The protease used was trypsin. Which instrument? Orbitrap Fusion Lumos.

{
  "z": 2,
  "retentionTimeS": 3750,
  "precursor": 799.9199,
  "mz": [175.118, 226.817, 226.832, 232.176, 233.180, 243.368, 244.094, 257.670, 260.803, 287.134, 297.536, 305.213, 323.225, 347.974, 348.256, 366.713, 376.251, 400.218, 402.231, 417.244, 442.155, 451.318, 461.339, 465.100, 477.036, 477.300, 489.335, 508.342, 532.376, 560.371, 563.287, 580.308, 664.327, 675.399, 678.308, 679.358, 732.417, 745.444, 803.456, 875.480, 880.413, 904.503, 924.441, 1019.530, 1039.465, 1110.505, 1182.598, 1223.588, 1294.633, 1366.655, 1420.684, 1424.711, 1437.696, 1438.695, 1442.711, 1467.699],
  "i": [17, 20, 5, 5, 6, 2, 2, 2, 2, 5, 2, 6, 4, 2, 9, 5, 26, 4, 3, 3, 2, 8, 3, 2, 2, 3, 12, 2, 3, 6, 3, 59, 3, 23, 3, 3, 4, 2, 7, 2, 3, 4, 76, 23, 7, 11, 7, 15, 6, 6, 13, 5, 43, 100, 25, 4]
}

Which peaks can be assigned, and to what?
175.118 = y1; 244.094 = int. ADG; 287.134 = y2-NH3; 305.213 = tag ion; 348.256 = a1; 376.251 = b1; 400.218 = y3-NH3; 417.244 = y3; 461.339 = a2; 489.335 = b2; 532.376 = a3; 560.371 = b3; 563.287 = y4-NH3; 580.308 = y4; 675.399 = b4; 678.308 = y5-NH3; 732.417 = b5; 803.456 = b6; 904.503 = b7; 924.441 = y8; 1019.530 = b8; 1039.465 = y9; 1110.505 = y10; 1182.598 = b9; 1223.588 = y11; 1424.711 = b11

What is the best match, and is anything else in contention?
[TMTpro]-ALADGATDYLER, very high